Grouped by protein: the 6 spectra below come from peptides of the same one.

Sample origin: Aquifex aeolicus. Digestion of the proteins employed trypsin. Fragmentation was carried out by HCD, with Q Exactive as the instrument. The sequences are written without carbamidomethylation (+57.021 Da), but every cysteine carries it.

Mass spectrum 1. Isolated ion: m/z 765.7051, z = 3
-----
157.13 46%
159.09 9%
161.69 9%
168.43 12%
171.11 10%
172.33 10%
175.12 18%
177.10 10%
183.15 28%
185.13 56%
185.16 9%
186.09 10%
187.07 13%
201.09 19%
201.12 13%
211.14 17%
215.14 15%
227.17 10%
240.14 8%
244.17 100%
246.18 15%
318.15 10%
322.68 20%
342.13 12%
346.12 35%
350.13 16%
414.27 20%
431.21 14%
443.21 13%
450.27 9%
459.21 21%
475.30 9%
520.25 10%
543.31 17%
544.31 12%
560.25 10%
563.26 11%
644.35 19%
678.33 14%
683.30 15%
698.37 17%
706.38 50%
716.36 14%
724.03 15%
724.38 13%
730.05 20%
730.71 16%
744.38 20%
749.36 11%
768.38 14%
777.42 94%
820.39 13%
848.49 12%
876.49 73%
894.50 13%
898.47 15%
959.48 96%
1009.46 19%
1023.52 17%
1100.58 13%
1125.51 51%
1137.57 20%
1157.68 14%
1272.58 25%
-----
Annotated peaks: {"y2": 244.17, "y4": 414.27, "y5": 543.31, "y6": 706.38, "y7": 777.42, "y8": 876.49, "y9": 1023.52, "b2": 185.13, "b4": 443.21, "b9": 1125.51, "b9 2+": 563.26, "b10": 1272.58, "a2": 157.13, "internal-VA": 171.11, "internal-LP-CO": 183.15, "internal-EG": 187.07, "internal-AE": 201.09, "internal-LP": 211.14, "internal-M(+15.99)VA": 318.15, "internal-YEG": 350.13}
Proposed peptide: LAEEFKDYEFM(+15.99)VAYEGLPK
Reliability: 90%

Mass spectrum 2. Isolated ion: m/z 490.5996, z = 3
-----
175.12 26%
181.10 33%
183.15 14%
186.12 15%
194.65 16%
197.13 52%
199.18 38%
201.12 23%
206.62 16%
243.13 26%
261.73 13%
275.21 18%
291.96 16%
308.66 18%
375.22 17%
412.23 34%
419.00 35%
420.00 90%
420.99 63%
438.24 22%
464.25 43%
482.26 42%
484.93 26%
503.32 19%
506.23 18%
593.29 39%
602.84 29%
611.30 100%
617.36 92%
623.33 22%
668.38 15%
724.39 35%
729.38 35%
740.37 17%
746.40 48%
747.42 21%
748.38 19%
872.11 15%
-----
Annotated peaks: {"y2": 275.21, "y3 2+": 194.65, "y4": 503.32, "y5": 617.36, "y6": 746.40, "y10 2+": 623.33, "b4": 482.26, "b5": 611.30, "b6": 724.39, "y6-NH3": 729.38, "b4-H2O": 464.25, "b5-H2O": 593.29, "a2": 197.13, "p-NH3 3+": 484.93, "internal-EL": 243.13}
Proposed peptide: (-17.03)-QIKEELENDLKK
Reliability: 99%

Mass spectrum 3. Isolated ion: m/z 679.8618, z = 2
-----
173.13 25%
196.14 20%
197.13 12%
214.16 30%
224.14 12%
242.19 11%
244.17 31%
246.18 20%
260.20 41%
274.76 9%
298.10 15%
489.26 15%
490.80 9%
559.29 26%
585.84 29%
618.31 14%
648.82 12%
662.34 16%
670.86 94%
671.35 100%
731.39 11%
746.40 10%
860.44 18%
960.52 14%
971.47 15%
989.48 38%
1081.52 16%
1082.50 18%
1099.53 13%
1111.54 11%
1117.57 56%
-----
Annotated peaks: {"y2": 260.20, "y4": 489.26, "y5": 618.31, "y6": 731.39, "y7": 860.44, "y8": 989.48, "y9": 1117.57, "y9 2+": 559.29, "b9": 1099.53, "y2-H2O": 242.19, "y8-H2O": 971.47, "b2-H2O": 224.14, "b9-H2O": 1081.52, "b9-NH3": 1082.50, "a2": 214.16, "p-H2O 2+": 670.86, "p-NH3 2+": 671.35}
Proposed peptide: QIKEELENDLK
Reliability: 99%

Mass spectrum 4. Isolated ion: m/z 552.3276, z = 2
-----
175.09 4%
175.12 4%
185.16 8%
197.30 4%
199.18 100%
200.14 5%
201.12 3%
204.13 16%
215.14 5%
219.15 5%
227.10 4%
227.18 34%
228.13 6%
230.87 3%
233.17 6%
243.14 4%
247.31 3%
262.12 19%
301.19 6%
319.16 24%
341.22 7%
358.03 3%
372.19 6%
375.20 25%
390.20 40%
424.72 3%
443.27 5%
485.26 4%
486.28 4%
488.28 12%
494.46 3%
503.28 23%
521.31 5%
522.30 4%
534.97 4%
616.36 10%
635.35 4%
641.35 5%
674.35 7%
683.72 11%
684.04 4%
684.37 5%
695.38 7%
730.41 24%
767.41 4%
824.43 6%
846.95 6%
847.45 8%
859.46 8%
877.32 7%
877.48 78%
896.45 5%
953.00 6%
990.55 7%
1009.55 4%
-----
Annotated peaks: {"y2": 204.13, "y3": 319.16, "y4": 390.20, "y5": 503.28, "y6": 616.36, "y7": 730.41, "y8": 877.48, "y9": 990.55, "b2": 227.18, "b4": 488.28, "y4-H2O": 372.19, "y5-H2O 2+": 243.14, "y8-H2O": 859.46, "a2": 199.18, "internal-NL-CO": 200.14, "internal-NL": 228.13, "internal-FN": 262.12, "internal-NLI": 341.22, "internal-IFN": 375.20}
Proposed peptide: IIFNLIADGK
Reliability: 99%

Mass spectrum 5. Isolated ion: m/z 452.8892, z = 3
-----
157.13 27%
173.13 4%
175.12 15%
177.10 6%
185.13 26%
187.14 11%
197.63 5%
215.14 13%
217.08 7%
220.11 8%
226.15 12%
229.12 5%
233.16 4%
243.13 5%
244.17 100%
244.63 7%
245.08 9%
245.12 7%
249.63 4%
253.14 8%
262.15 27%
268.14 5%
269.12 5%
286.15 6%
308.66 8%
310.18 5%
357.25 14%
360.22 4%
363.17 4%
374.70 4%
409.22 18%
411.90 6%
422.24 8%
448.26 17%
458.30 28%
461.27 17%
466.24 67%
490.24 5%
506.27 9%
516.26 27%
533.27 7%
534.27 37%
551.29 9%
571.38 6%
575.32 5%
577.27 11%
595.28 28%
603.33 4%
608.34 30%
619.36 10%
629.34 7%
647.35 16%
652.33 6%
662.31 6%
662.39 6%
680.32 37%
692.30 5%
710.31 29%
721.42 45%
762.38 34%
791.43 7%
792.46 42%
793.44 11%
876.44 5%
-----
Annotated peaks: {"y1": 175.12, "y2": 262.15, "y3": 409.22, "y4": 466.24, "y5": 595.28, "y6": 710.31, "b2": 286.15, "b4": 534.27, "b5": 647.35, "b6": 762.38, "y2-NH3": 245.12, "y5-H2O": 577.27, "y6-H2O": 692.30, "b2-H2O": 268.14, "b2-NH3": 269.12, "b4-H2O": 516.26, "b5-H2O": 629.34, "a4": 506.27, "a5": 619.36}
Proposed peptide: ERFTLDEGFSR
Reliability: 99%

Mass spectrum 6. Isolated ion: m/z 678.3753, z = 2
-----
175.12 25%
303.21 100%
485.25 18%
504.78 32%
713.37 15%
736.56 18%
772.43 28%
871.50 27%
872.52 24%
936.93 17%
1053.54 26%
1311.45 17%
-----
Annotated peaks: {"y1": 175.12, "y2": 303.21, "y6": 772.43, "y7": 871.50, "y8 2+": 504.78, "b4": 485.25, "b6": 713.37, "b9": 1053.54}
Proposed peptide: ALYHVEKPDKR
Reliability: 99%

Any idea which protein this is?
Valine--tRNA ligase (valS, O67411).

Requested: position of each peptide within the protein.
ALYHVEKPDKR (23-33), ERFTLDEGFSR (141-151), LAEEFKDYEFMVAYEGLPK (466-484), IIFNLIADGK (614-623), QIKEELENDLK (1144-1154), QIKEELENDLKK (1144-1155).

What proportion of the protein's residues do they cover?
63 of 1165 residues covered (5%).